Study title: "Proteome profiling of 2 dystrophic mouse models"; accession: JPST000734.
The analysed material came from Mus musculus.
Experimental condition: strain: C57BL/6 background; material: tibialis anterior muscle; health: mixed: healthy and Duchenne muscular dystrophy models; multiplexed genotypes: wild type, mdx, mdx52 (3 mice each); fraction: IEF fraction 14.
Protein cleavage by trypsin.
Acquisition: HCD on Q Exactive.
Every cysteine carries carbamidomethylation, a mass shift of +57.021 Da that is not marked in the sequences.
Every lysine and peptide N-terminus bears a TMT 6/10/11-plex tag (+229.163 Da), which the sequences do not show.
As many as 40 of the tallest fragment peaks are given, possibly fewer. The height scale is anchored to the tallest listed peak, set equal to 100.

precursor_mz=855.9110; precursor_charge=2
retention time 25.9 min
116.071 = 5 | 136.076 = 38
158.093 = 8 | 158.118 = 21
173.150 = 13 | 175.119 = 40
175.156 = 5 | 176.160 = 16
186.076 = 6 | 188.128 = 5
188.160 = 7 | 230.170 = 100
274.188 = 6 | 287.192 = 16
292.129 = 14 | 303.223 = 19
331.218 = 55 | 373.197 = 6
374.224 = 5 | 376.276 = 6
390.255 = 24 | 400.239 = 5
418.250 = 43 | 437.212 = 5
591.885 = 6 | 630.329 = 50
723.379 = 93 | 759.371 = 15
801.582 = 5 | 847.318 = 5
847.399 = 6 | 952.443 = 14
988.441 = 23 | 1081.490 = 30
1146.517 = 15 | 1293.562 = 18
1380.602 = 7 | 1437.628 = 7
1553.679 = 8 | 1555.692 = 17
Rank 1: TSPDENDSAYQVR (0.99)
Elemental formula: C68[13C]4H112N19[15N]O28; Calculated monoisotopic mass: 1709.8059 Da; Share of listed intensity explained: 80%; Bond coverage: 8 of 12; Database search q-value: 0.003; From protein: Protein arginine N-methyltransferase 7 (Prmt7, Q922X9); Protein positions: 351-363; Species: Mus musculus
Interpreted peaks:
- 175.12: y1 +R
- 274.19: y2 +V
- 723.38: y6
- 952.44: y8 +ND
- 1081.49: y9 +E
- 1293.56: y11 +PD
- 1380.60: y12 +S
- 331.22: b1 +T
- 418.25: b2 +S
- 630.33: b4 +PD
- 759.37: b5 +E
- 988.44: b7 +ND
- 1146.52: b9 +SA
- 1437.63: b11 +YQ
- 158.09: y1-17
- 400.24: b2-18
- 303.22: a1
- 390.26: a2
- 847.40: precursor-17^2+
- 292.13: internal YQ
- 136.08: Imm-Y
- 230.17: tag ion